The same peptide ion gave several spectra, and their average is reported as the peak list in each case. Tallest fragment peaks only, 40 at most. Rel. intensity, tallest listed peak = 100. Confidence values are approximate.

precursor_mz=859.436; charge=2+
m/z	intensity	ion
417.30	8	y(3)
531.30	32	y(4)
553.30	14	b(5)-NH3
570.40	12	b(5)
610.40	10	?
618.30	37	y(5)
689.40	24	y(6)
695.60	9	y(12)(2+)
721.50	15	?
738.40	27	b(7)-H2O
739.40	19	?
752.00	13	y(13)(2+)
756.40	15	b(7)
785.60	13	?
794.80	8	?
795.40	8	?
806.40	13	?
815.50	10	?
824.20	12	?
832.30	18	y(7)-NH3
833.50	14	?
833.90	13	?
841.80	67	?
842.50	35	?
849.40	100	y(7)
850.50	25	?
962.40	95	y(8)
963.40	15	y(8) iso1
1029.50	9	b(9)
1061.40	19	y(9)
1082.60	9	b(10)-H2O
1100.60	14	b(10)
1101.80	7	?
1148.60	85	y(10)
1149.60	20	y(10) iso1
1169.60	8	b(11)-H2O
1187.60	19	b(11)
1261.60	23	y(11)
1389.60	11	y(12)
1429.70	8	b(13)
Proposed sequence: TNLQISVIC(cam)ASNQNR
Reliability: 99%
PTMs: carbamidomethylation on C9
Molecular formula: C69H120N24O25S
Calculated monoisotopic mass: 1716.8577 Da
Organism: Schizosaccharomyces pombe

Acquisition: Derived from Schizosaccharomyces pombe. The fragments were produced by CID. The fragment scans are low resolution (about ±0.5 m/z).